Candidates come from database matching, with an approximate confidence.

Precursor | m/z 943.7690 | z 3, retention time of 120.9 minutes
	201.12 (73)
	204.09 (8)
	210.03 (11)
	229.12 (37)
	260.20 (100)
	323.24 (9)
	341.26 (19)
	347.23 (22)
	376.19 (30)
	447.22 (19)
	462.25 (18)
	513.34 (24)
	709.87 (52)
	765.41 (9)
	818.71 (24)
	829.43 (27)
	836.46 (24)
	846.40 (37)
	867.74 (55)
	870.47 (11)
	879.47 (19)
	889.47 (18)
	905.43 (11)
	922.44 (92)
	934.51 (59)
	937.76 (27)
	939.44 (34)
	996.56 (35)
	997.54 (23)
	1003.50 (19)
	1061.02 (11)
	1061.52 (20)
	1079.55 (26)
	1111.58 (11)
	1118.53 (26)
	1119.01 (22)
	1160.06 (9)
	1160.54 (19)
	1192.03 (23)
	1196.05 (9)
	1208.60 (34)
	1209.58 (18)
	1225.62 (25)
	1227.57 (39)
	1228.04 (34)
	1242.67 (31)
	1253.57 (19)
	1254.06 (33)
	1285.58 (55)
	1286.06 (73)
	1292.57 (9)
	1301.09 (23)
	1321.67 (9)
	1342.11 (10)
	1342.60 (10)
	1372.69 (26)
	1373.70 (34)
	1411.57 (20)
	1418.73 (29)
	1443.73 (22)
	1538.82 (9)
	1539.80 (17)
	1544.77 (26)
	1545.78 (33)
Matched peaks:
260.20	y2+ +LK
836.46	y7+
1079.55	y9+ +NE
1208.60	y10+ +E
1321.67	y11+ +I
1418.73	y12+ +P
709.87	y12++
939.44	y16++
1003.50	y17++ +K
1061.02	y18++ +D
1118.53	y19++ +D
1192.03	y20++ +M[Oxidation]
1227.57	y21++ +A
818.71	y21+++
1301.09	y22++ +F
867.74	y22+++
905.43	y23+++ +I
229.12	b2+ +DI
376.19	b3+ +F
447.22	b4+ +A
1411.57	b12+
1228.04	b21++
1342.11	b23++ +DL
1292.57	y22-NH3++
201.12	a2+
922.44	prec-CH4SO+++
937.76	prec-H2O+++
1061.52	y18++ isotope
Putative IDs:
1. DIFAM[Oxidation]DDKSENEPIENEAARYDLK (0.99)
Modified residues: oxidation on M5; Chemical formula: C120H185N31O46S; Calculated mass: 2828.2811 Da; Error: +1.4 ppm; Bond coverage: 16 of 23; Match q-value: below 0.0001; Protein's organism: Mus musculus; Measured neutral mass: 2828.285 Da; Order not fixed by the main ion series: S9-E12, N16-E17, A18-Y21
Probable co-eluting peptide: KVITAFNDGLNHLDSLK (2+), giving b3+ 341.26, y3+ 347.23, y4+ 462.25, b5+ 513.34, y10+ 1111.58, y11+ 1225.62, y12+ 1372.69, y13+ 1443.73, y14+ 1544.77

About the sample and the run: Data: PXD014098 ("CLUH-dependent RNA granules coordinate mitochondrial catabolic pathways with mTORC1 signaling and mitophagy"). The sample is from Mus musculus. Recorded for this sample: material: primary hepatocytes; genotype: liver-specific Cluh knockout. Cleaved with trypsin. The mass spectrometer used was Q Exactive, with HCD as the fragmentation method.